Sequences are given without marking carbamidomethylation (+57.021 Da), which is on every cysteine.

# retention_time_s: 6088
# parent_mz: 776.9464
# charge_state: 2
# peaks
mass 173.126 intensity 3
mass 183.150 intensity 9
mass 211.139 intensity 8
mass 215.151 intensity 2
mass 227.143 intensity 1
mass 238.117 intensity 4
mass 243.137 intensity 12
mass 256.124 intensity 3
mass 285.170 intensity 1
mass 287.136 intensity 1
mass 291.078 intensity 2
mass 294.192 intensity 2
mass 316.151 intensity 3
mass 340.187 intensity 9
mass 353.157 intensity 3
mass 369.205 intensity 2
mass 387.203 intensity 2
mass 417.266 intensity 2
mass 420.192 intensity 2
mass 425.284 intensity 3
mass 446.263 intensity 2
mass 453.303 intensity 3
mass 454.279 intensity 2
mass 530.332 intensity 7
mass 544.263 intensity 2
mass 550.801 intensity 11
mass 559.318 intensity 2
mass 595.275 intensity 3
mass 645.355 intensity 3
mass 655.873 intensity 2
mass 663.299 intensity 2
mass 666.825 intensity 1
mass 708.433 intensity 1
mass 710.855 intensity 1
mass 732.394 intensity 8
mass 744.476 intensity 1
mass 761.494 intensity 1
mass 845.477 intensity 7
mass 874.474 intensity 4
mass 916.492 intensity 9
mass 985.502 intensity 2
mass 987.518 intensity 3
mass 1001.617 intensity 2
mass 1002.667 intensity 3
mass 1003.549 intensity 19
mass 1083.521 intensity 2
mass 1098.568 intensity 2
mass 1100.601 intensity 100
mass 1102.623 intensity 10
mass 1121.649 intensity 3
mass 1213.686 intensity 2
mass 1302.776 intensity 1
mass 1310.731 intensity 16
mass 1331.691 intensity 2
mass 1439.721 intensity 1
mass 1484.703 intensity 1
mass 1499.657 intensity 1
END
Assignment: IEPIPSALSDIIER [99%]
Precursor error: +17.6 ppm | Cleavages seen: 8 of 13 | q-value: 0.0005 | Precursor neutral mass: 1551.878 Da | Order taken from the database: I1-E2, S6-A7, I11-R14
Peaks accounted for:
m/z 243.137: b2
m/z 287.136: y2-NH3
m/z 316.151: LSD internal
m/z 340.187: b3
m/z 530.332: y4
m/z 550.801: y10 2+
m/z 645.355: y5
m/z 655.873: y12 2+
m/z 732.394: y6
m/z 845.477: y7
m/z 1003.549: y9
m/z 1100.601: y10
m/z 1213.686: y11
m/z 1310.731: y12

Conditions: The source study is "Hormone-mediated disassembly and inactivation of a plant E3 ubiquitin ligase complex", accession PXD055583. Organism: Arabidopsis thaliana. The enzyme used for digestion was trypsin. Measured on TripleTOF 5600.